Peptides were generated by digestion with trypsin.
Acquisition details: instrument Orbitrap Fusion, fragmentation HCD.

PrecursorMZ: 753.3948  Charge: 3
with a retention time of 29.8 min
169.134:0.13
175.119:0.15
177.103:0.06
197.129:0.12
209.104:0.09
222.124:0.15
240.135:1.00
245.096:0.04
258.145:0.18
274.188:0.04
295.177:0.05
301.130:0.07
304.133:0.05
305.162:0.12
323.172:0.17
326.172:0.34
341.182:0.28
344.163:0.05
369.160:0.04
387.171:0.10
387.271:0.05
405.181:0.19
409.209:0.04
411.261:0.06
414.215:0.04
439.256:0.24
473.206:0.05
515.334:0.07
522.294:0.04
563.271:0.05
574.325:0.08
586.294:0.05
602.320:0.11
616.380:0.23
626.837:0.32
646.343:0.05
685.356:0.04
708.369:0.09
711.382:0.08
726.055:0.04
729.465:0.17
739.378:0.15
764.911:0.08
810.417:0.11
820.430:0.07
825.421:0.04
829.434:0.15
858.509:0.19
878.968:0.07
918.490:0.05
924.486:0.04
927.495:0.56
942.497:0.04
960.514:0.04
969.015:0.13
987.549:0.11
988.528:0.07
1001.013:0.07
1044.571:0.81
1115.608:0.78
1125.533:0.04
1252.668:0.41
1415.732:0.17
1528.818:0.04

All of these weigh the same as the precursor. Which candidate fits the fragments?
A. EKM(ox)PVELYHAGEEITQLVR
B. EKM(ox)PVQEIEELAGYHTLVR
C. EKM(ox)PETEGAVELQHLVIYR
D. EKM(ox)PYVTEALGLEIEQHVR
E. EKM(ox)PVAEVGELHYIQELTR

(A)

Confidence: 0.90
Peak identities: b2-H2O (240.135); y9 (1044.571); y10 (1115.608); y16++ (927.495); y11 (1252.668); int. PVE (326.172); y11++ (626.837); b3-CH4SO (341.182); int. PVEL (439.256); y5 (616.380); y7 (858.509); b3 (405.181); b2 (258.145); y12 (1415.732); y6 (729.465); y1 (175.119); int. PVELYH (739.378); y14++ (829.434); y17-CH4SO++ (969.015); int. PV-CO (169.134); int. PV (197.129); int. PVELY (602.320); y8 (987.549); b3-H2O (387.171); y12++ (708.369); int. HA (209.104); y13++ (764.911); int. YH (301.130); y15++ (878.968); y4 (515.334); y17++ (1001.013); y14-H2O++ (820.430); y16-H2O++ (918.490); y3 (387.271); int. M(ox)PV (344.163); b9-H2O++ (563.271); int. M(ox)PVE (473.206); int. LYH (414.215); y2 (274.188); y13 (1528.818); b8-CH4SO (942.497); b9-H2O (1125.533); int. M(ox)P (245.096); b7-H2O (825.421)